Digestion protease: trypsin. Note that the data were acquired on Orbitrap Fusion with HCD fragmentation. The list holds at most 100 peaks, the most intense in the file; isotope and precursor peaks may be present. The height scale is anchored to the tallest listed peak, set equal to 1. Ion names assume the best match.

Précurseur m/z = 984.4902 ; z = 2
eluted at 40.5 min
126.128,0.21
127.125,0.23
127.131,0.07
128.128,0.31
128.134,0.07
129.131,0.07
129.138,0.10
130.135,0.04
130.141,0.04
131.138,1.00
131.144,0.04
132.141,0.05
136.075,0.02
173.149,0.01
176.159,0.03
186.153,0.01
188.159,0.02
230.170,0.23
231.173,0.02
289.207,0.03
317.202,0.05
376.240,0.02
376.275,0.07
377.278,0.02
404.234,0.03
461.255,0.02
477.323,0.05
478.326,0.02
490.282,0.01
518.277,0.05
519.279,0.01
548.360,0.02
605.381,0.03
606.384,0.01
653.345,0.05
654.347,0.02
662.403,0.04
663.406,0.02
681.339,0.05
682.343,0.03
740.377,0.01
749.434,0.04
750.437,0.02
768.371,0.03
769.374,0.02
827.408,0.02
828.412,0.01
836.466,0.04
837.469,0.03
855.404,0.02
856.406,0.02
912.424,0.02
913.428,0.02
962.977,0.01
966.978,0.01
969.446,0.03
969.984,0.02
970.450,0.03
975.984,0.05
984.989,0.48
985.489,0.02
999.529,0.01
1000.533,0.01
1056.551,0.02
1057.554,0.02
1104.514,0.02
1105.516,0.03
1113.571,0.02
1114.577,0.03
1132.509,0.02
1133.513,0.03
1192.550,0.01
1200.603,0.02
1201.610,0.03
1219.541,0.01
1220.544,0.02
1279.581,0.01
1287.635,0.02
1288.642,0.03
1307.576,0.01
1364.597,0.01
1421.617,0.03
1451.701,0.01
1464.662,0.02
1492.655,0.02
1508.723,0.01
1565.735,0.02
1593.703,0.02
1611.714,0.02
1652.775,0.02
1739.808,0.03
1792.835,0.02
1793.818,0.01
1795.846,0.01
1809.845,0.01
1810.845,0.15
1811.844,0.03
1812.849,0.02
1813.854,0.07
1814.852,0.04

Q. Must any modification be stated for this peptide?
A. Yes, the peptide is modified: a TMT 6/10/11-plex tag on the N-terminus and a TMT 6/10/11-plex tag on K17.

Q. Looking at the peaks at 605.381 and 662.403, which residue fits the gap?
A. Gap: 57.022 | Match: glycine (G) | Residue mass: 57.021

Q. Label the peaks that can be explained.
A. tag reporter 126.128; tag reporter 127.125; tag reporter 127.131; tag reporter 128.128; tag reporter 128.134; tag reporter 129.131; tag reporter 129.138; tag reporter 130.135; tag reporter 130.141; tag reporter 131.138; tag reporter 131.144; tag reporter iso1 132.141; imm(Y) 136.075; cleaved tag 230.170; cleaved tag iso1 231.173; a1 289.207; b1 317.202; a2 376.240; y1 376.275; y1 iso1 377.278; b2 404.234; b3 461.255; y2 477.323; y2 iso1 478.326; a4 490.282; b4 518.277; b4 iso1 519.279; y3 548.360; y4 605.381; y4 iso1 606.384; a5 653.345; a5 iso1 654.347; y5 662.403; y5 iso1 663.406; b5 681.339; b5 iso1 682.343; a6 740.377; y6 749.434; y6 iso1 750.437; b6 768.371; b6 iso1 769.374; a7 827.408; a7 iso1 828.412; y7 836.466; y7 iso1 837.469; b7 855.404; b7 iso1 856.406; b8 912.424; b8 iso1 913.428; b9 969.446; b9 iso1 970.450; y8 999.529; y8 iso1 1000.533; y9 1056.551; y9 iso1 1057.554; a10 1104.514; y10 1113.571; b10 1132.509; y11 1200.603; y11 iso1 1201.610; b11 1219.541; b11 iso1 1220.544; y12 1287.635

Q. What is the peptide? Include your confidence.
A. (+229.16)-SSGGYSSGGYSSGGATK(+229.16) (prob. 99%)

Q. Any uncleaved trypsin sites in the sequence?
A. There are none.